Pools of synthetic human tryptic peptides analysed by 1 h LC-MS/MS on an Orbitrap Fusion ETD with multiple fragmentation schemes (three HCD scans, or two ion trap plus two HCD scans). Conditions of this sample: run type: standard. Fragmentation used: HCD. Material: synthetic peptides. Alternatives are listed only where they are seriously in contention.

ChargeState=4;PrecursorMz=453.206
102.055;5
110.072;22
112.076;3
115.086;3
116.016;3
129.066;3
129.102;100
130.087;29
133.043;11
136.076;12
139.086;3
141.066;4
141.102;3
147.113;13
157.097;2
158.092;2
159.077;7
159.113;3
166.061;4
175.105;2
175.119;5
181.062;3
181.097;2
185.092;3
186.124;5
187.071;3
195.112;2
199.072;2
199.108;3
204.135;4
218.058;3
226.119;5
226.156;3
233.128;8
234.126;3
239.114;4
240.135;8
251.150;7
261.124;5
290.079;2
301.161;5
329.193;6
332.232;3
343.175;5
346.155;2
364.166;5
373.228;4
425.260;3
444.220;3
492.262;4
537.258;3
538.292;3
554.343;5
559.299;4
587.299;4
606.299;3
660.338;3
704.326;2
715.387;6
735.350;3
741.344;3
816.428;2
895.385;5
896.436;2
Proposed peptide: THTGEKPYEC(cam)DKC(cam)GK - 0.90
Chemical formula: C74H116N22O27S2
Monoisotopic mass: 1808.7822 Da
Share of listed intensity explained: 54%
Measured neutral mass: 1808.795 Da
Order not fixed by the main ion series: T1-H2, T3-D11
Explained peaks:
m/z 102.06: imm E
m/z 110.07: imm H
m/z 129.10: y1-H2O
m/z 130.09: y1-NH3
m/z 133.04: imm C(cam)
m/z 136.08: imm Y
m/z 147.11: y1
m/z 186.12: y2-H2O
m/z 204.14: y2
m/z 239.11: b2
m/z 346.16: y3-H2O
m/z 364.17: y3
m/z 492.26: y4
m/z 896.44: b8-H2O